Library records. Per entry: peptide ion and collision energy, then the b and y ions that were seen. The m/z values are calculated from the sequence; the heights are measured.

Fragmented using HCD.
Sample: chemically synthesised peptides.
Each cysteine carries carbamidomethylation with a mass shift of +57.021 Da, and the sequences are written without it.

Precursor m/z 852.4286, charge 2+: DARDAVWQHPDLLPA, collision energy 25
187.108: 19 [y2]
300.192: 2 [y3]
458.199: 1 [b4]
540.255: 2 [b9++]
588.781: 1 [b10++]
625.356: 6 [y6]
628.305: 3 [b6]
646.294: 16 [b11++]
702.836: 35 [b12++]
759.378: 100 [b13++]
762.414: 3 [y7]
794.915: 5 [y14++]
807.905: 5 [b14++]
814.384: 3 [b7]
942.443: 6 [b8]
1079.502: 14 [b9]
1291.581: 2 [b11]
1404.666: 1 [b12]
1517.750: 7 [b13]

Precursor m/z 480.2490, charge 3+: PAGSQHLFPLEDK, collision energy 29
147.113: 26 [y1]
169.097: 27 [b2]
226.119: 11 [b3]
262.140: 53 [y2]
289.638: 100 [b6++]
301.163: 10 [y5++]
313.151: 3 [b4]
346.180: 70 [b7++]
374.697: 4 [y6++]
391.182: 13 [y3]
419.714: 28 [b8++]
441.209: 16 [b5]
468.240: 15 [b9++]
499.769: 17 [y8++]
504.266: 10 [y4]
524.782: 6 [b10++]
578.268: 50 [b6]
589.304: 11 [b11++]
601.319: 97 [y5]
607.314: 7 [y10++]
635.825: 62 [y11++]
671.344: 92 [y12++]
691.352: 16 [b7]
748.388: 64 [y6]
838.421: 17 [b8]
861.472: 26 [y7]
998.531: 5 [y8]

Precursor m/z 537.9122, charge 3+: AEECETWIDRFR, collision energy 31
175.119: 3 [y1]
201.087: 22 [b2]
239.648: 3 [y3++]
297.161: 1 [y4++]
322.187: 2 [y2]
330.130: 2 [b3]
353.703: 4 [y5++]
446.743: 7 [y6++]
478.288: 8 [y3]
497.267: 18 [y7++]
561.788: 19 [y8++]
593.315: 1 [y4]
641.803: 45 [y9++]
706.325: 100 [y10++]
770.846: 18 [y11++]
892.479: 1 [y6]
1122.569: 1 [y8]